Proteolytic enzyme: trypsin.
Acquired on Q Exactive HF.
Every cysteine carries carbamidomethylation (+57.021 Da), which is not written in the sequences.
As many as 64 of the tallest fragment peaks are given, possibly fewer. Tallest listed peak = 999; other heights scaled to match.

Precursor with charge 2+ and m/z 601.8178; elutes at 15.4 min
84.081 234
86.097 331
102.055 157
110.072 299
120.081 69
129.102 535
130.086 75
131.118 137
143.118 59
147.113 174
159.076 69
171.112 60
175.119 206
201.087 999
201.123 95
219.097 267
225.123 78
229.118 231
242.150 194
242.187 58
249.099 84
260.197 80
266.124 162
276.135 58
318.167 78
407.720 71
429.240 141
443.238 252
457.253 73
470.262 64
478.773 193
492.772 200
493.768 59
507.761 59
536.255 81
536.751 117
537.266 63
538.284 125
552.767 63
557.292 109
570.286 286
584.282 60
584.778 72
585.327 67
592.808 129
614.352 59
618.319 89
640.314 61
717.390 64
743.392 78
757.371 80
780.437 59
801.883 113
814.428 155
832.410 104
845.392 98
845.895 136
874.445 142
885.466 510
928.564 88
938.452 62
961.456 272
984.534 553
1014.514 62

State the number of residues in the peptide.
It has 11 residues.

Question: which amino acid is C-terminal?
Alanine (A).

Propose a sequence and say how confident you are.
KVKEEEAAVEA
Chance of being right: 0.99

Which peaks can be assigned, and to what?
84.081  K-NH3 immonium
102.055  E immonium
201.087  y2-H2O
219.097  y2
242.150  AAV internal
318.167  y3
407.720  b7^2
443.238  b8^2
492.772  b9^2
557.292  b10^2
592.808  p-H2O^2
614.352  b5
743.392  b6
814.428  b7
885.466  b8
984.534  b9

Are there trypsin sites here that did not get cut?
Yes; the enzyme missed 2, after K1 and K3.